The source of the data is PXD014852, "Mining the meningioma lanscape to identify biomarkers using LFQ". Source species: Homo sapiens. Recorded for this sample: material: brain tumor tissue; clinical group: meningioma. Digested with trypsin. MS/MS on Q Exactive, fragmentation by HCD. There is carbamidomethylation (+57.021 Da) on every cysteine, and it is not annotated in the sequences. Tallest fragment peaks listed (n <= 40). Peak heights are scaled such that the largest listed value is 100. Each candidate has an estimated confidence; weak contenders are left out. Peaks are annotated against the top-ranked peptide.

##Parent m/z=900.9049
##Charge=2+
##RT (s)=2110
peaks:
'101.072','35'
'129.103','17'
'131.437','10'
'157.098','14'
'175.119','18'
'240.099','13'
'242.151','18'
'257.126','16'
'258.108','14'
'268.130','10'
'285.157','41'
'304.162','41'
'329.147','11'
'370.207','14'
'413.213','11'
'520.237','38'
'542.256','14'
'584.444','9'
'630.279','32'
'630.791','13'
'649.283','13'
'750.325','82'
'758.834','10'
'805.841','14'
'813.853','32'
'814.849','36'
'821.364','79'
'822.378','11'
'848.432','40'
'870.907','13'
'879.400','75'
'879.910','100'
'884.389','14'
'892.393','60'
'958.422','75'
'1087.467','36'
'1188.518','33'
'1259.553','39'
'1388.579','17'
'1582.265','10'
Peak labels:
175.12,y1
304.16,y2
520.24,y4
649.28,y5
750.33,y6
821.36,y7
958.42,y8
1087.47,y9
1188.52,y10
1259.55,y11
630.28,y11++
1388.58,y12
758.83,y13++
157.10,b1
285.16,b2
413.21,b3
542.26,b4
813.85,b14++
268.13,b2-NH3
129.10,a1
892.39,precursor-NH3++
240.10,internal-QE-H2O
257.13,internal-QQ
258.11,internal-QE
329.15,internal-QEA
101.07,imm(Q)
Top candidate: [Carbamyl]-LQQEATEHATESEER
Reliability: 85%
Lower-ranked matches: none found
PTMs: carbamylation on the N-terminus; Elemental formula: C71H113N23O32; Share of listed intensity explained: 68%; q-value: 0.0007; Measured neutral mass: 1799.795 Da; Order not shown by the fragments: S12-E13